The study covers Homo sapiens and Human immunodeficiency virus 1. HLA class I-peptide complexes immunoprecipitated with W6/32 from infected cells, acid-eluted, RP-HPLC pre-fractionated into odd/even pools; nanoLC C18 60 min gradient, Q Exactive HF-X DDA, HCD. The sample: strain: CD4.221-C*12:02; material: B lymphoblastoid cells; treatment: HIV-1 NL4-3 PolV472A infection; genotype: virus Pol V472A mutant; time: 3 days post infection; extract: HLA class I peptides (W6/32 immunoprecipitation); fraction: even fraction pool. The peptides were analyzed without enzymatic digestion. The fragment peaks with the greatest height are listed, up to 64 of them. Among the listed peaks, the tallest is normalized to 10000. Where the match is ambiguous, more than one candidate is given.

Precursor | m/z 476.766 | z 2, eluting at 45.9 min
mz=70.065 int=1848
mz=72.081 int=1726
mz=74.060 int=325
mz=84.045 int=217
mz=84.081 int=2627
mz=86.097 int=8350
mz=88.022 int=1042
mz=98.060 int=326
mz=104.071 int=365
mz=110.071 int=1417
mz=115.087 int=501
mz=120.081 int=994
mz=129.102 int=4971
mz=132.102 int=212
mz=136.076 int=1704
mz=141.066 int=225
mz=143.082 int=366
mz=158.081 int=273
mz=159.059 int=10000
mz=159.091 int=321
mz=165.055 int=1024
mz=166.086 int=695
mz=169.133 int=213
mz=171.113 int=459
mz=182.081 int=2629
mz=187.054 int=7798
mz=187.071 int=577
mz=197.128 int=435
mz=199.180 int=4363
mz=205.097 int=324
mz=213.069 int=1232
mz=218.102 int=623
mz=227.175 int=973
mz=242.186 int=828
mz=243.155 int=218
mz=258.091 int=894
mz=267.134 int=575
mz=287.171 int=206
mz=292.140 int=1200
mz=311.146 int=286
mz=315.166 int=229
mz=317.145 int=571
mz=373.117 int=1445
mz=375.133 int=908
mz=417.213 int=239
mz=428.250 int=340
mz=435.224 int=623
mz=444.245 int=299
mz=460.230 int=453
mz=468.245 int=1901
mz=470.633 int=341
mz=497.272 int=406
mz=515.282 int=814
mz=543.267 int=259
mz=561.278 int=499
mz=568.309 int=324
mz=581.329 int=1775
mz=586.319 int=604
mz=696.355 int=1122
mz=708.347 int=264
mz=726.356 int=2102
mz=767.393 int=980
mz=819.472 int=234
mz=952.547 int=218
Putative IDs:
1. IIPGHPATF, 0.90
PTMs: none | Bond coverage: 4 of 8 | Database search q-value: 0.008 | From protein: G patch domain-containing protein 8 (GPATCH8, Q9UKJ3) | Location: 1425-1433 | Organism: Homo sapiens | Order not fixed by the main ion series: P3-H5, P6-A7
What each peak is:
mz=70.065 int=1848 imm P
mz=72.081 int=1726 none
mz=74.060 int=325 imm T
mz=84.045 int=217 none
mz=84.081 int=2627 none
mz=86.097 int=8350 imm L/I
mz=88.022 int=1042 none
mz=98.060 int=326 none
mz=104.071 int=365 none
mz=110.071 int=1417 imm H
mz=115.087 int=501 none
mz=120.081 int=994 imm F
mz=129.102 int=4971 none
mz=132.102 int=212 none
mz=136.076 int=1704 none
mz=141.066 int=225 none
mz=143.082 int=366 none
mz=158.081 int=273 none
mz=159.059 int=10000 none
mz=159.091 int=321 none
mz=165.055 int=1024 none
mz=166.086 int=695 y1+
mz=169.133 int=213 none
mz=171.113 int=459 none
mz=182.081 int=2629 none
mz=187.054 int=7798 none
mz=187.071 int=577 none
mz=197.128 int=435 none
mz=199.180 int=4363 a2+
mz=205.097 int=324 none
mz=213.069 int=1232 none
mz=218.102 int=623 none
mz=227.175 int=973 b2+
mz=242.186 int=828 none
mz=243.155 int=218 none
mz=258.091 int=894 none
mz=267.134 int=575 y2+
mz=287.171 int=206 none
mz=292.140 int=1200 PGH internal
mz=311.146 int=286 none
mz=315.166 int=229 none
mz=317.145 int=571 none
mz=373.117 int=1445 none
mz=375.133 int=908 none
mz=417.213 int=239 y4-H2O+
mz=428.250 int=340 none
mz=435.224 int=623 y4+
mz=444.245 int=299 none
mz=460.230 int=453 PGHPA internal
mz=468.245 int=1901 none
mz=470.633 int=341 none
mz=497.272 int=406 none
mz=515.282 int=814 none
mz=543.267 int=259 none
mz=561.278 int=499 PGHPAT internal
mz=568.309 int=324 none
mz=581.329 int=1775 none
mz=586.319 int=604 none
mz=696.355 int=1122 none
mz=708.347 int=264 y7-H2O+
mz=726.356 int=2102 y7+
mz=767.393 int=980 none
mz=819.472 int=234 none
mz=952.547 int=218 none